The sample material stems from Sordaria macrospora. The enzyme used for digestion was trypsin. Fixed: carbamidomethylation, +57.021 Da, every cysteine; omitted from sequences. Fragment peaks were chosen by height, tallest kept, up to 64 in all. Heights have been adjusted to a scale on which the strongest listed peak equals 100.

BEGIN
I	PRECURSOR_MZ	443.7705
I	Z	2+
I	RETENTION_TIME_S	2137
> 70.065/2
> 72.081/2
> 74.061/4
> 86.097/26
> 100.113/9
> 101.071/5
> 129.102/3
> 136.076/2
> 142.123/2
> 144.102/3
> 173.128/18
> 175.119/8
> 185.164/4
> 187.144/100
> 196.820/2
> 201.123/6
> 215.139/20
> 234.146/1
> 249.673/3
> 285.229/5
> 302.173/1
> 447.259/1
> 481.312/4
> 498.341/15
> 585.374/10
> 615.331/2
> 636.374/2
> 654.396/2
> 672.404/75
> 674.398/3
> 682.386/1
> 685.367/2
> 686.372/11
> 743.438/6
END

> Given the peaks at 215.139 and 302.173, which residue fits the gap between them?
The difference is 87.034, which corresponds to serine (S), residue mass 87.032.

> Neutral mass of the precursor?
M = (m/z − 1.00728) × 2 = 885.526 Da.

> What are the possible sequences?
1. TLSSPLLR (0.95)

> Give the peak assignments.
175.119 [y1], 498.341 [y4], 249.673 [y4++], 585.374 [y5], 672.404 [y6], 215.139 [b2], 302.173 [b3], 481.312 [y4-NH3], 654.396 [y6-H2O], 74.061 [a1], 187.144 [a2], 173.128 [int. LS-CO], 201.123 [int. LS], 70.065 [imm P], 86.097 [imm L/I]

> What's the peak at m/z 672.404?
The ion observed at m/z 672.404 is y6. It represents the last 6 residues (SSPLLR), charge 1+.

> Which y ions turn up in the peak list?
y1, y4, y5 and y6.